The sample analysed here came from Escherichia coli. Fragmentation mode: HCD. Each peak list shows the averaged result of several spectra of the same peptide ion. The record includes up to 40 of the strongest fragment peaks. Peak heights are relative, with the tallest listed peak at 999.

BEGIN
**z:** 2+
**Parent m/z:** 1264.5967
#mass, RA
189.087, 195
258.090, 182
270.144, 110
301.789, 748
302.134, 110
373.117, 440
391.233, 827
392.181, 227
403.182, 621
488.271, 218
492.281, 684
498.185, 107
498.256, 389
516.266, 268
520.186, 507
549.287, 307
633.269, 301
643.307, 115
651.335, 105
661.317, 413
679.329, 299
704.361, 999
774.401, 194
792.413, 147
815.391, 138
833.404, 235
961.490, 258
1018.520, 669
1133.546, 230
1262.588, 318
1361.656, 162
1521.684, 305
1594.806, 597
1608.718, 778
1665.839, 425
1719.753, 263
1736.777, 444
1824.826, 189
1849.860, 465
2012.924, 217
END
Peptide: TSVDLYLQSC(+57.02)VEDGKEPDTPFK [99%]
PTMs: carbamidomethylation on C10 | Intensity explained: 74% | Backbone bonds with an ion: 16 of 21
Assignments: 189.087 -> b2 | 270.144 -> b3-H2O | 302.134 -> int. SVD | 391.233 -> y3 | 392.181 -> int. DLY | 403.182 -> b4 | 488.271 -> a5 | 492.281 -> y4 | 498.256 -> b5-H2O | 516.266 -> b5 | 651.335 -> a6 | 661.317 -> b6-H2O | 679.329 -> b6 | 704.361 -> y6 | 774.401 -> b7-H2O | 792.413 -> b7 | 815.391 -> y7-H2O | 833.404 -> y7 | 961.490 -> y8 | 1018.520 -> y9 | 1133.546 -> y10 | 1262.588 -> y11 | 1361.656 -> y12 | 1521.684 -> y13 | 1608.718 -> y14 | 1719.753 -> y15-NH3 | 1736.777 -> y15 | 1824.826 -> b16 | 1849.860 -> y16 | 2012.924 -> y17